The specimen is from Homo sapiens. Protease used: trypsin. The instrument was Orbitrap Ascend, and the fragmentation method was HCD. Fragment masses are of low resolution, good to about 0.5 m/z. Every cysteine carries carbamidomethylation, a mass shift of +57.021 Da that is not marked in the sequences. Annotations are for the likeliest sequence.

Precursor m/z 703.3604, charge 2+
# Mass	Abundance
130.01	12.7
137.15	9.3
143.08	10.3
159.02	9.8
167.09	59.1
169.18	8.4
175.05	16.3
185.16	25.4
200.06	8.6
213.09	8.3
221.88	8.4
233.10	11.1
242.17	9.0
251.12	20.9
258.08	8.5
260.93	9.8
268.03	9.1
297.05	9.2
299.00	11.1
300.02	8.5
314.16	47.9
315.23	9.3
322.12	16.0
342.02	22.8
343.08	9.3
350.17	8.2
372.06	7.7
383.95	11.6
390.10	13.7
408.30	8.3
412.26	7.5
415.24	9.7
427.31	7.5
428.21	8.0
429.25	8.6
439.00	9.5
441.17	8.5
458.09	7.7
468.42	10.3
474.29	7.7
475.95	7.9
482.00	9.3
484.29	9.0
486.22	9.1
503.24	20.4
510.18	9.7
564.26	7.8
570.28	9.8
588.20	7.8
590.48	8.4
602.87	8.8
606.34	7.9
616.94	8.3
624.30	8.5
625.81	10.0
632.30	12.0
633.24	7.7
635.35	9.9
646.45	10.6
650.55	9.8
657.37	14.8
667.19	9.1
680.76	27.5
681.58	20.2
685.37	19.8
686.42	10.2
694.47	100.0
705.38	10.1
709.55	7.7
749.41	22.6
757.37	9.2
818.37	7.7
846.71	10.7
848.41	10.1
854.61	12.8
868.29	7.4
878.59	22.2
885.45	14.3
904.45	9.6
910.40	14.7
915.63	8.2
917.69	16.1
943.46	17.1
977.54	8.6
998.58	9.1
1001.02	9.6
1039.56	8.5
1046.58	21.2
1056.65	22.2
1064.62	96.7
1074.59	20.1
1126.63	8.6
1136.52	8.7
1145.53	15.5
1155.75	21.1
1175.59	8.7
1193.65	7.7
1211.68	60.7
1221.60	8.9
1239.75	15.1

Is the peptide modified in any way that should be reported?
Yes, it has a heavy SILAC label on R1 and a heavy SILAC label on R11.

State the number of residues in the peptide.
It has 11 residues.

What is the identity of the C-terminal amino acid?
The residue is arginine (R).

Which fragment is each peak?
167.09 y1-H2O, 185.16 y1, 314.16 y2-H2O, 350.17 b3-NH3, 564.26 y9²⁺, 606.34 b5-H2O, 624.30 b5, 635.35 y5, 694.47 parent-H2O²⁺, 910.40 y7, 943.46 b8, 1039.56 y8, 1056.65 b9-H2O, 1074.59 b9, 1126.63 y9, 1193.65 a10, 1221.60 b10, 1239.75 y10

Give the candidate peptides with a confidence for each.
1. R[+10.0083]ISEQFTAMFR[+10.0083] 0.99

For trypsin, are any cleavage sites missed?
Missed sites: 0.

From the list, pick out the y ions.
y1, y5, y7, y8, y9 and y10.

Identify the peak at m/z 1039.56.
At m/z 1039.56: y8, corresponding to the last 8 residues (EQFTAMFR), charge 1+.